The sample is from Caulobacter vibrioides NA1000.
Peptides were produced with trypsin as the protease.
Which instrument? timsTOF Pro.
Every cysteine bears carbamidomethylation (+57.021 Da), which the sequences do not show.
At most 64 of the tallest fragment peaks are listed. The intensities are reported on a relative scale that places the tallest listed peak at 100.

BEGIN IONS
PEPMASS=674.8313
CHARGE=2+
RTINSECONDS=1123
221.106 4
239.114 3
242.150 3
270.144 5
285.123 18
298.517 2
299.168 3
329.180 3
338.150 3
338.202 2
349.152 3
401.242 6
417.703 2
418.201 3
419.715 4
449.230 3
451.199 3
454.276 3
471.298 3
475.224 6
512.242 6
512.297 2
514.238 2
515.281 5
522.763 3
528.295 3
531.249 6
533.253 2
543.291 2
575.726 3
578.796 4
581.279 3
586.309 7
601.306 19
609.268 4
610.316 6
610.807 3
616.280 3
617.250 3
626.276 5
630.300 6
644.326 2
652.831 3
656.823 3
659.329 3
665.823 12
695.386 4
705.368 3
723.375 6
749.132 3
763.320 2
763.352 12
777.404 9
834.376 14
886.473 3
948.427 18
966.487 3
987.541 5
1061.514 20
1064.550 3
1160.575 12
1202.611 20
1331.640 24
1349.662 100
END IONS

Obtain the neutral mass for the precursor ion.
1347.648 Da, from (m/z − 1.00728) × 2.

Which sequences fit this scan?
TSVLNAHNQVHE
How sure: firm, 99%
Next best: none found

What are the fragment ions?
285.123 (y2 +HE); 512.242 (y4 +QV); 763.352 (y6 +HN); 834.376 (y7 +A); 417.703 (y7^2); 948.427 (y8 +N); 1061.514 (y9 +L); 1160.575 (y10 +V); 401.242 (b4); 515.281 (b5 +N); 586.309 (b6 +A); 723.375 (b7 +H); 1064.550 (b10 +NQV); 601.306 (b11^2 +H); 609.268 (y5-17); 270.144 (b3-18); 705.368 (b7-18); 695.386 (a7); 665.823 (p-18^2); 299.168 (internal-LNA)

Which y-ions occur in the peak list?
y2, y4, y6, y7, y8, y9 and y10.

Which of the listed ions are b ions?
b4, b5, b6, b7, b10 and b11.

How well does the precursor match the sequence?
The calculated m/z comes out at 674.8338, for an error of -3.8 ppm.

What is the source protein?
BetA-family choline dehydrogenase (CCNA_01706, A0A0H3C822), residues 524 to 535.